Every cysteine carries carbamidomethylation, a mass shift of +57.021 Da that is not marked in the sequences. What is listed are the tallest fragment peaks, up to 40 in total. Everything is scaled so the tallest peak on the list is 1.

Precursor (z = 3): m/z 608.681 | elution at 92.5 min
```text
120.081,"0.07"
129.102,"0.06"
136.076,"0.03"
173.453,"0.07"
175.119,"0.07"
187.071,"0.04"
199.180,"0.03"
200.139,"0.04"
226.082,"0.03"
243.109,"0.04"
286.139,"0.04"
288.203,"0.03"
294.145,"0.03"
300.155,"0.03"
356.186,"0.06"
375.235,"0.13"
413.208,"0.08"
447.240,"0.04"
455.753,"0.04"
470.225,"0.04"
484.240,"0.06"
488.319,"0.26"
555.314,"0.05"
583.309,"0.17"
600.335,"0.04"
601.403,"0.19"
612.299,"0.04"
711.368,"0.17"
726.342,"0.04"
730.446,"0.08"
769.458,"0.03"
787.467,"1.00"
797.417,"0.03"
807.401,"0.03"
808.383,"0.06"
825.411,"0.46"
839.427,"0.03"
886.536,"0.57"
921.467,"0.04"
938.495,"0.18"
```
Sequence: VPTDGIQNIVGEIISLR (98%)
PTMs: none; Chemical formula: C80H138N22O26; Theoretical neutral mass: 1823.0153 Da; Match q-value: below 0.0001; Protein's organism: Sulfurospirillum multivorans; Order not shown by the fragments: V1-G5
Ions assigned:
* 175.119 = y1
* 187.071 = GE internal
* 243.109 = QN internal
* 286.139 = DGI internal
* 288.203 = y2
* 300.155 = GEI internal
* 375.235 = y3
* 470.225 = b5
* 484.240 = PTDGI internal
* 488.319 = y4
* 555.314 = a6
* 583.309 = b6
* 601.403 = y5
* 612.299 = PTDGIQ internal
* 711.368 = b7
* 730.446 = y6
* 769.458 = y7-H2O
* 787.467 = y7
* 797.417 = a8
* 807.401 = b8-H2O
* 808.383 = b8-NH3
* 825.411 = b8
* 886.536 = y8
* 921.467 = b9-NH3
* 938.495 = b9

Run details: The study's record names Sulfurospirillum multivorans and Sulfurospirillum cavolei NBRC 109482. The sample: material: cells; extract: crude extract, short SDS gel cleanup. Proteins were subjected to digestion with trypsin. Instrument = Orbitrap Fusion; fragmentation = HCD.